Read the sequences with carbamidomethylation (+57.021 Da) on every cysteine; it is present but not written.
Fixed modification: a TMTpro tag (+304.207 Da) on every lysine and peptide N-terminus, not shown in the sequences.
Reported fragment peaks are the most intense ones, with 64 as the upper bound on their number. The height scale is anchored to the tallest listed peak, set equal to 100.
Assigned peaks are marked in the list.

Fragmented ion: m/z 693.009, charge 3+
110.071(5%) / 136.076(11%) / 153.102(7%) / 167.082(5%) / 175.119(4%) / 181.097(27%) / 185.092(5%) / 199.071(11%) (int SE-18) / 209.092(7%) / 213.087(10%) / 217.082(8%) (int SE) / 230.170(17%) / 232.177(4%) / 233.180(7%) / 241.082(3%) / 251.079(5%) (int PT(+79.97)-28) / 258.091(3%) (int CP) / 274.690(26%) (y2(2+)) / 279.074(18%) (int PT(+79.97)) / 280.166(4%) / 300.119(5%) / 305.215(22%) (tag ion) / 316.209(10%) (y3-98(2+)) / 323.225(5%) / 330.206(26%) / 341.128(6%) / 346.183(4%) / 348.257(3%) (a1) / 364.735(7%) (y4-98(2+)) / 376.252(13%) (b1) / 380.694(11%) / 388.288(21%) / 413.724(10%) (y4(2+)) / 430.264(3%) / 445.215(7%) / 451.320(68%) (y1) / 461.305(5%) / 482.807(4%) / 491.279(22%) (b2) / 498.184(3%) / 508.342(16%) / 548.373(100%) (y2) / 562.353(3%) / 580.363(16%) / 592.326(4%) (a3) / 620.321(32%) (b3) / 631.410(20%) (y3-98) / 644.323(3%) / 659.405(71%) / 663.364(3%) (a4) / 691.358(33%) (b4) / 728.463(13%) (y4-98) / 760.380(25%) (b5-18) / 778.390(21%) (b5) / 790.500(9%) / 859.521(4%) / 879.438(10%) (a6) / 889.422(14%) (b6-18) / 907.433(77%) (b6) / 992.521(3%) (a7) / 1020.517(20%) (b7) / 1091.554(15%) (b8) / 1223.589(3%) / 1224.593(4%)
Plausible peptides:
* ADEASELACPT(+79.97)PK [near certain]
Matched intensity: 64%
Neutral mass: 2076.005 Da
Residues whose order the peaks leave open: P10-T11

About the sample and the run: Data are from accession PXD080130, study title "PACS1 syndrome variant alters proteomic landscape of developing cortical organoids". This sample is of Homo sapiens origin. Organoids were sonicated and digested with trypsin on S-Traps, then labelled in five TMTpro 16-plexes with a pooled reference channel. Peptides were split for high-pH reverse-phase fractionation (8 fractions) and Fe-NTA phosphopeptide enrichment (5 fractions), then analysed on an Orbitrap Fusion Lumos. Digestion protease: trypsin. Acquisition: HCD on Orbitrap Fusion Lumos.